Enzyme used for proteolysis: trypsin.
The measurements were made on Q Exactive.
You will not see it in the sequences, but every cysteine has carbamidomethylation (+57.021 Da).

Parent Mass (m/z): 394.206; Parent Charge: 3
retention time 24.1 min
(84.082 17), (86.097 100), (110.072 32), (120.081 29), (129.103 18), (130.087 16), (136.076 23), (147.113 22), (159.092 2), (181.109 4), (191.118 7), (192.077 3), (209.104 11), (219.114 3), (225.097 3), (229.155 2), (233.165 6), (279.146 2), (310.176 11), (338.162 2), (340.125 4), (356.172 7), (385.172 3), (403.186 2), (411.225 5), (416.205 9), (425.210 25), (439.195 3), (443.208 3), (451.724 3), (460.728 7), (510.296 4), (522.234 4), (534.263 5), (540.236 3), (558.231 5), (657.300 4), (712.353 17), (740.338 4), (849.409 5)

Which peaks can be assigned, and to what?
147.11  y1 +K
310.18  y2 +Y
411.23  y3 +T
510.30  y4 +V
712.35  y6 +SD
849.41  y7 +H
425.21  y7^2
460.73  y8^2 +A
534.26  y9^2 +F
129.10  y1-H2O
130.09  y1-NH3
416.21  y7-H2O^2
451.72  y8-H2O^2
233.17  a2
181.11  internal-AH-CO
191.12  internal-FA-CO
209.10  internal-AH
219.11  internal-FA
225.10  internal-HS
340.13  internal-HSD
356.17  internal-FAH
403.19  internal-SDVT
439.20  internal-HSDV
443.21  internal-FAHS
84.08  K-NH3 immonium
86.10  L/I immonium
110.07  H immonium
120.08  F immonium
136.08  Y immonium

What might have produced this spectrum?
IFAHSDVTYK
Probability correct: 99%

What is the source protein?
Probable threonine--tRNA ligase, cytoplasmic (MDCFG202_LOCUS579495, A0A9N8RQN0, Gibberella zeae), residues 443 to 452; the same sequence is also encoded elsewhere (other genes: 1).

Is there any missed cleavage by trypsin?
Count: 0.

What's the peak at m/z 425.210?
The ion observed at m/z 425.210 is y7^2. It represents the last 7 residues (HSDVTYK), charge 2+.